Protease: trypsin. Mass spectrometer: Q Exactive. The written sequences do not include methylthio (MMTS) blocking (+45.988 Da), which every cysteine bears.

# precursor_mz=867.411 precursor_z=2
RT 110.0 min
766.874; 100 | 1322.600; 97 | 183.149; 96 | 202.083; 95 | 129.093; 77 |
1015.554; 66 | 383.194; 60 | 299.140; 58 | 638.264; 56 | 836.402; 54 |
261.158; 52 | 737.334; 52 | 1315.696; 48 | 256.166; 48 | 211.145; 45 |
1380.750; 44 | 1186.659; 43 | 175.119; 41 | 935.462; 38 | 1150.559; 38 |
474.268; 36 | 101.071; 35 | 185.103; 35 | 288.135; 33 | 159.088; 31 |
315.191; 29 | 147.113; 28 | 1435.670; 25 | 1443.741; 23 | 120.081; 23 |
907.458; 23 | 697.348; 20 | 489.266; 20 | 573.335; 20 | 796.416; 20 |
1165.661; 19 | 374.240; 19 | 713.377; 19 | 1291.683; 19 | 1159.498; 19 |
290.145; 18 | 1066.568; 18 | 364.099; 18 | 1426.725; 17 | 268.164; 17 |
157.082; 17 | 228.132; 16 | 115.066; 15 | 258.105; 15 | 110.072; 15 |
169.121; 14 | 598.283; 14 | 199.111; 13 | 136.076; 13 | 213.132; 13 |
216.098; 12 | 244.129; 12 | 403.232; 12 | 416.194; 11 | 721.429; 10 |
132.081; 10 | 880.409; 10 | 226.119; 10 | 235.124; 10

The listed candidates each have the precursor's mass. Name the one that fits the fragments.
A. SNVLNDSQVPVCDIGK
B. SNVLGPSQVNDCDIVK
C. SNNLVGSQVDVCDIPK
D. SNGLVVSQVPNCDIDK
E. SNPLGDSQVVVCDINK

Option E: SNPLGDSQVVVCDINK.

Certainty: 0.99
Marked peaks: 101.071 is imm(Q); 147.113 is y1; 202.083 is b2; 244.129 is y2-NH3; 261.158 is y2; 268.164 is PLG internal; 299.140 is b3; 364.099 is VCD internal; 374.240 is y3; 383.194 is PLGD internal; 489.266 is y4; 598.283 is PLGDSQ internal; 638.264 is y5; 737.334 is y6; 766.874 is y14(2+); 836.402 is y7; 880.409 is b9-H2O; 935.462 is y8; 1150.559 is y10; 1322.600 is y12